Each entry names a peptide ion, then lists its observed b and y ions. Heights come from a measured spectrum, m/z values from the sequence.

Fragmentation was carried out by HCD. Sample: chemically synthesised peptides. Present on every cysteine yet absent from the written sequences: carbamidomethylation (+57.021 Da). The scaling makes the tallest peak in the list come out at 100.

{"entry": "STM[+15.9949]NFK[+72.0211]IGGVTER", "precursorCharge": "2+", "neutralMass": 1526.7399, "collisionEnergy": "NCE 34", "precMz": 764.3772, "mz": [1192.632, 1078.589, 931.521, 797.350, 731.405, 618.321, 597.234, 561.299, 504.278, 450.165, 405.209, 336.122, 304.162, 189.087, 175.119], "rel": [33, 33, 64, 4, 75, 100, 9, 11, 3, 7, 11, 5, 6, 2, 57], "ann": ["y10", "y9", "y8", "b6", "y7", "y6", "b5", "y5", "y4", "b4", "y3", "b3", "y2", "b2", "y1"]}

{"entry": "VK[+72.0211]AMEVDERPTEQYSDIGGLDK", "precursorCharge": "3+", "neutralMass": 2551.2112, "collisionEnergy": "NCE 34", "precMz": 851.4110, "mz": [1127.021, 1091.502, 961.461, 854.413, 602.351, 489.267, 371.229, 300.192, 262.140, 147.113], "rel": [71, 31, 31, 49, 44, 30, 62, 100, 48, 77], "ann": ["y20^2", "y19^2", "y17^2", "y15^2", "y6", "y5", "b3", "b2", "y2", "y1"]}

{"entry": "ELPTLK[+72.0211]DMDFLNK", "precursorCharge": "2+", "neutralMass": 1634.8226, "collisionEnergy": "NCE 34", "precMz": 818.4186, "mz": [1393.703, 1296.650, 1262.597, 1195.603, 1082.519, 882.403, 767.376, 697.355, 636.335, 521.308, 374.240, 261.156, 243.134, 147.113], "rel": [46, 32, 22, 52, 100, 83, 27, 64, 28, 47, 31, 85, 18, 50], "ann": ["y11", "y10", "b10", "y9", "y8", "y7", "y6", "y11^2", "y5", "y4", "y3", "y2", "b2", "y1"]}

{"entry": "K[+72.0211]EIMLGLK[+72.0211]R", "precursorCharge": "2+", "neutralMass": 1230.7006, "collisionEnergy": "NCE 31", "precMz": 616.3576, "mz": [1031.592, 902.549, 789.465, 744.396, 687.375, 658.425, 574.291, 545.341, 488.319, 451.778, 443.250, 395.236, 375.235, 330.166, 329.716, 175.119], "rel": [27, 100, 80, 1, 2, 55, 9, 67, 7, 1, 66, 1, 9, 92, 1, 27], "ann": ["y8", "y7", "y6", "b6", "b5", "y5", "b4", "y4", "y3", "y7^2", "b3", "y6^2", "y2", "b2", "y5^2", "y1"]}

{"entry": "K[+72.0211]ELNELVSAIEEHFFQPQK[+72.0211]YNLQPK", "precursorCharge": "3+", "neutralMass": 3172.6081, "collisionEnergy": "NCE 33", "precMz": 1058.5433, "mz": [1746.896, 1609.837, 1462.769, 1422.732, 1315.700, 1244.647, 1188.105, 1187.642, 1138.571, 1059.536, 938.473, 873.952, 805.422, 762.414, 686.336, 599.351, 594.325, 557.293, 485.308, 443.250, 372.224, 330.166, 244.166, 147.113], "rel": [12, 26, 28, 20, 28, 21, 17, 100, 30, 11, 8, 11, 7, 18, 34, 20, 11, 16, 13, 54, 11, 99, 99, 34], "ann": ["y13", "y12", "y11", "y23^2", "y10", "y20^2", "y19^2", "y9", "y18^2", "y16^2", "y14^2", "y13^2", "y12^2", "y6", "b5", "y5", "y9^2", "b4", "y4", "b3", "y3", "b2", "y2", "y1"]}

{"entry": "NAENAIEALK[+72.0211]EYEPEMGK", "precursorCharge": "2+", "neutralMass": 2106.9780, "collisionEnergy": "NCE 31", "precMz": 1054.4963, "mz": [1679.820, 1608.783, 1495.698, 1366.656, 1182.535, 1126.574, 982.419, 981.443, 926.458, 853.376, 742.337, 561.270, 500.210, 429.173, 335.175, 315.130, 204.134, 186.087, 147.113], "rel": [29, 43, 75, 6, 40, 15, 17, 13, 35, 20, 11, 100, 97, 8, 37, 20, 41, 72, 63], "ann": ["y14", "y13", "y12", "y11", "y9", "b10", "y8", "b17^2", "b9", "y7", "b7", "y5", "b5", "b4", "y3", "b3", "y2", "b2", "y1"]}

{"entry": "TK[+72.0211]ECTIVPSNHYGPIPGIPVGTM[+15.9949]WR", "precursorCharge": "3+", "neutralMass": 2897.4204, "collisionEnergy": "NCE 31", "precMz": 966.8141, "mz": [1994.990, 1810.906, 1696.863, 1559.804, 1502.694, 1399.194, 1396.741, 1339.719, 1339.631, 1299.136, 1242.666, 1202.572, 1154.599, 1129.582, 1104.075, 1088.529, 1047.533, 1032.530, 1019.009, 997.999, 975.508, 933.956, 905.956, 862.424, 848.935, 765.371, 751.851, 692.292, 670.363, 666.303, 609.281, 601.790, 565.295, 508.234, 488.258, 431.716, 431.214, 361.198, 302.171, 175.119], "rel": [5, 1, 2, 12, 1, 1, 9, 13, 1, 1, 1, 4, 9, 62, 2, 3, 16, 11, 6, 86, 3, 6, 2, 53, 4, 4, 3, 1, 2, 10, 5, 2, 1, 2, 4, 13, 63, 4, 100, 28], "ann": ["y18", "y16", "y15", "y14", "b12", "y24^2", "y13", "y12", "b11", "y23^2", "y11", "b10", "y21^2", "y10", "y20^2", "b9", "y19^2", "y9", "b18^2", "y18^2", "y8", "b16^2", "y16^2", "y7", "y15^2", "y6", "b12^2", "b5", "y12^2", "y5", "y4", "b10^2", "y10^2", "y3", "y8^2", "y7^2", "b3", "y2", "b2", "y1"]}

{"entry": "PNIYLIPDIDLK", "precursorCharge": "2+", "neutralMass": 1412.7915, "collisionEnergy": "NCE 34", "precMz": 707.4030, "mz": [1316.746, 1202.703, 1089.619, 926.556, 813.472, 714.419, 700.388, 603.335, 601.334, 488.308, 488.250, 375.224, 325.187, 260.197, 212.103, 147.113], "rel": [3, 7, 22, 16, 24, 3, 91, 3, 11, 16, 12, 8, 41, 17, 100, 8], "ann": ["y11", "y10", "y9", "y8", "y7", "b6", "y6", "y5", "b5", "y4", "b4", "y3", "b3", "y2", "b2", "y1"]}

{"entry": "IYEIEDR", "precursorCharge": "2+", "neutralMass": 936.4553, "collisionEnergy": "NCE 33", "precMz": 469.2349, "mz": [824.378, 661.315, 648.324, 532.273, 419.188, 406.197, 290.146, 277.155, 175.119], "rel": [72, 100, 4, 42, 16, 3, 26, 14, 75], "ann": ["y6", "y5", "b5", "y4", "y3", "b3", "y2", "b2", "y1"]}

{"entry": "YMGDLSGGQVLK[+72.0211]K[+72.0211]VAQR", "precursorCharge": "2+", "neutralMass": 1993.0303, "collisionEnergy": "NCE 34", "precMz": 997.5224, "mz": [1830.974, 1699.934, 1642.912, 1527.885, 1414.801, 1327.769, 1321.646, 1270.748, 1213.726, 1085.668, 1008.445, 986.599, 909.377, 873.515, 781.319, 724.297, 673.399, 667.276, 664.388, 580.244, 473.283, 467.159, 374.215, 352.133, 303.178, 295.111, 175.119], "rel": [1, 22, 4, 18, 100, 79, 2, 30, 18, 41, 2, 65, 3, 50, 2, 1, 45, 3, 4, 4, 33, 24, 45, 6, 13, 18, 25], "ann": ["y16", "y15", "y14", "y13", "y12", "y11", "b12", "y10", "y9", "y8", "b10", "y7", "b9", "y6", "b8", "b7", "y5", "b6", "y11^2", "b5", "y4", "b4", "y3", "b3", "y2", "b2", "y1"]}

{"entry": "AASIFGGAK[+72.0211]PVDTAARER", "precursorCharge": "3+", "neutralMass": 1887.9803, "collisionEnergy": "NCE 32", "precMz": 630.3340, "mz": [1214.649, 1014.533, 873.960, 830.444, 773.902, 703.385, 700.368, 679.851, 675.346, 671.857, 643.347, 607.828, 604.309, 602.337, 536.295, 531.300, 507.770, 460.263, 409.709, 352.196, 343.198, 304.162, 266.154, 230.114, 175.119, 143.081], "rel": [1, 5, 13, 15, 100, 24, 89, 1, 1, 22, 11, 1, 6, 11, 4, 1, 9, 6, 2, 8, 11, 3, 1, 19, 57, 22], "ann": ["y10", "y9", "y16^2", "y15^2", "y14^2", "y6", "y13^2", "b14^2", "b8", "y12^2", "y11^2", "y10^2", "b7", "y5", "b11^2", "y4", "y9^2", "y3", "y7^2", "y6^2", "b4", "y2", "y4^2", "b3", "y1", "b2"]}